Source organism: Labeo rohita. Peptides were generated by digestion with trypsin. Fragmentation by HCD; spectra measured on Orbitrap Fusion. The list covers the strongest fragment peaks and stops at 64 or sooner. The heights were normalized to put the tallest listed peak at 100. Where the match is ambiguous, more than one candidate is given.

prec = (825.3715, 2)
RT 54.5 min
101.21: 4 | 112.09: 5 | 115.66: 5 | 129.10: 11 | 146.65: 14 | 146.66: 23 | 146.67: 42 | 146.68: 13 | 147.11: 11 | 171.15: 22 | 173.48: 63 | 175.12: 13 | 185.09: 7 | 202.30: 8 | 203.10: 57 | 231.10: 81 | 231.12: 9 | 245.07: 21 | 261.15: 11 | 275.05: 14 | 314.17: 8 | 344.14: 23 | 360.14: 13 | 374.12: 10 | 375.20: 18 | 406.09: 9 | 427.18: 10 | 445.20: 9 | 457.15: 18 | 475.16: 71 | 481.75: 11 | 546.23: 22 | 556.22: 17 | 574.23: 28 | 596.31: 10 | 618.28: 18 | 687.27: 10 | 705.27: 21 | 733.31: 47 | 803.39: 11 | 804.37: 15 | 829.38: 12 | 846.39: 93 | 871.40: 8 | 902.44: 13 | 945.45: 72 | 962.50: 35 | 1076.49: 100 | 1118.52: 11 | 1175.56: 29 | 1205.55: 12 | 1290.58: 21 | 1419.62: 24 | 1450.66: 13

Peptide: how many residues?
14 amino acid residues.

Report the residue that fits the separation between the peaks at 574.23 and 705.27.
The interval measures 131.04 and matches methionine (M), residue mass 131.04.

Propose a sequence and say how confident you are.
TEEDVMVLDDQNNK (confidence 0.99)

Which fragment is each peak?
147.11 is y1, 261.15 is y2, 375.20 is y3, 618.28 is y5, 733.31 is y6, 846.39 is y7, 945.45 is y8, 1076.49 is y9, 1175.56 is y10, 1290.58 is y11, 1419.62 is y12, 231.10 is b2, 360.14 is b3, 475.16 is b4, 574.23 is b5, 705.27 is b6, 129.10 is y1-H2O, 829.38 is y7-NH3, 457.15 is b4-H2O, 556.22 is b5-H2O, 687.27 is b6-H2O, 203.10 is a2, 546.23 is a5, 245.07 is internal-ED, 344.14 is internal-EDV, 374.12 is internal-EED
Probable co-eluting peptide: VVDESSEVEQIEER [z=2] - 175.12 is y1, 314.17 is b3, 803.39 is y6, 1118.52 is y9, 1205.55 is y10